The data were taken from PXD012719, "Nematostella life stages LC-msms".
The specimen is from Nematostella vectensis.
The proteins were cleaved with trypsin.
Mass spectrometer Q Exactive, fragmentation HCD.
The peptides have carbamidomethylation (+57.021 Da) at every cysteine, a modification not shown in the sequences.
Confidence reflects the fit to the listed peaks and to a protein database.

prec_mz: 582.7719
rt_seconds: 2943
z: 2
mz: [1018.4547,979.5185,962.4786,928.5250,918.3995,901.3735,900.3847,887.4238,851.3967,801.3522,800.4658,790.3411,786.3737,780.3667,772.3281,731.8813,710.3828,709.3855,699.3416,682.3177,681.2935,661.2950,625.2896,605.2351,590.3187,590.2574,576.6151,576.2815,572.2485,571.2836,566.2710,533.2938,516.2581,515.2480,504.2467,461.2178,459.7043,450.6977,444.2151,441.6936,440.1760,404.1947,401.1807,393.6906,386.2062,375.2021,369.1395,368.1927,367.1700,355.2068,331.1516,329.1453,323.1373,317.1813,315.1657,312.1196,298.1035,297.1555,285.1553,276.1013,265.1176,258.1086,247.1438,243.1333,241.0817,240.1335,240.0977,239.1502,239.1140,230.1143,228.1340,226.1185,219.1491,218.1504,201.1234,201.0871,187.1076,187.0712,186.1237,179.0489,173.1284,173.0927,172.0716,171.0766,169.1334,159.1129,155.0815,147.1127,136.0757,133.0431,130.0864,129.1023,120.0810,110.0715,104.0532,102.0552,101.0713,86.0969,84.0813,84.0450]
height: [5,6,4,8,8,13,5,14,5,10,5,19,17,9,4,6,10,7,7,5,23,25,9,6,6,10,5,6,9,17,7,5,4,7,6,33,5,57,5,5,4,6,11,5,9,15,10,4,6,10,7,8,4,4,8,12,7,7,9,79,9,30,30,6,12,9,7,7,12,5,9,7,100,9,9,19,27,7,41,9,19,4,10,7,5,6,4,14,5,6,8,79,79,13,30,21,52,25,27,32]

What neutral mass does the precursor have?
1163.529 Da, where the mass equals 2 times (m/z − 1.00728).

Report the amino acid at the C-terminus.
It is cysteine (C).

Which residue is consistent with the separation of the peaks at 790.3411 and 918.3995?
Between the peaks lies a gap of 128.0584, matching glutamine (Q), for which the residue mass is 128.0586.

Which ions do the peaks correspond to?
179.0489 y1, 276.1013 y2, 404.1947 y3, 461.2178 y4, 590.2574 y5, 661.2950 y6, 331.1516 y6(2+), 790.3411 y7, 918.3995 y8, 459.7043 y8(2+), 247.1438 b2, 375.2021 b3, 504.2467 b4, 572.2485 y5-H2O, 772.3281 y7-H2O, 900.3847 y8-H2O, 901.3735 y8-NH3, 450.6977 y8-H2O(2+), 219.1491 a2, 240.0977 int. AEG-H2O, 258.1086 int. AEG, 297.1555 int. EGK-H2O, 315.1657 int. EGK, 329.1453 int. QEA, 386.2062 int. AEGK, 84.0450 E-H2O immonium, 84.0813 K-NH3 immonium, 101.0713 Q immonium, 102.0552 E immonium, 120.0810 F immonium, 133.0431 C(cam) immonium

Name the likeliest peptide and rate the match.
FVQEAEGKPC
Estimated probability: 99%

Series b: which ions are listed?
b2, b3 and b4.